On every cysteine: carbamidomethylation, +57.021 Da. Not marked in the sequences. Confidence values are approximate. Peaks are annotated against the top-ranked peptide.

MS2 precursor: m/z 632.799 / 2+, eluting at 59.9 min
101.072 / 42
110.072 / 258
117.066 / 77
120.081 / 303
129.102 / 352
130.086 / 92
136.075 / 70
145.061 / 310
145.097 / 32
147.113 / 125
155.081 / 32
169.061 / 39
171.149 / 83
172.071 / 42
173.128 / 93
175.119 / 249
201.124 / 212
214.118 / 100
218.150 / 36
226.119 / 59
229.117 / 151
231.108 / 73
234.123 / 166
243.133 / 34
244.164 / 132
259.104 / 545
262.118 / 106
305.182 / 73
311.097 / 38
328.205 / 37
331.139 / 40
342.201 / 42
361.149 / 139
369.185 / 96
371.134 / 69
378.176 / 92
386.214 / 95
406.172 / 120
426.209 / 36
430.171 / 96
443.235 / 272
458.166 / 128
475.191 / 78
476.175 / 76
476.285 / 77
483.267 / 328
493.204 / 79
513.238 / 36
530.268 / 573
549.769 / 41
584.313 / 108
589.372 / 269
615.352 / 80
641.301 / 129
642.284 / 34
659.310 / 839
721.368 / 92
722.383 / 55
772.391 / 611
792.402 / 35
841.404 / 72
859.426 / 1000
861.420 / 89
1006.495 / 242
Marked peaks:
y1 175.119
y3 386.214
y4 443.235
y5 530.268
y6 659.310
y7 772.391
y8 859.426
y9 1006.495
b2 145.061
b3 259.104
b4 406.172
b5 493.204
y3-17 369.185
y4-17 426.209
y5-17 513.238
y6-18 641.301
y6-17 642.284
b5-18 475.191
b5-17 476.175
a2 117.066
a3 231.108
a4 378.176
internal GP 155.081
internal GN 172.071
internal SI-28 173.128
internal SI 201.124
internal NF-28 234.123
internal IE 243.133
internal NF 262.118
imm(F) 120.081
Proposed peptide: SGNFSIESGPNR - 99%
Matched intensity: 66% | Bonds covered: 9 of 11 | From protein: 4-alpha-glucanotransferase (LOC100793021, I1N8M8) | Residues: 228-239 | Taxon: Glycine max

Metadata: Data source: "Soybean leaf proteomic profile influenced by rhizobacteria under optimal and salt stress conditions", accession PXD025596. Taxon: Glycine max. Leaf protein extracted with a plant total protein kit after methanol/acetone washes, tryptic digestion, shotgun LC-MS/MS on Orbitrap, Mascot search against soybean RefSeq. Sample details: material: leaf; setting: growth chamber, vermiculite; time: 28 days after planting. Digested with trypsin. The spectra were recorded on Q Exactive HF.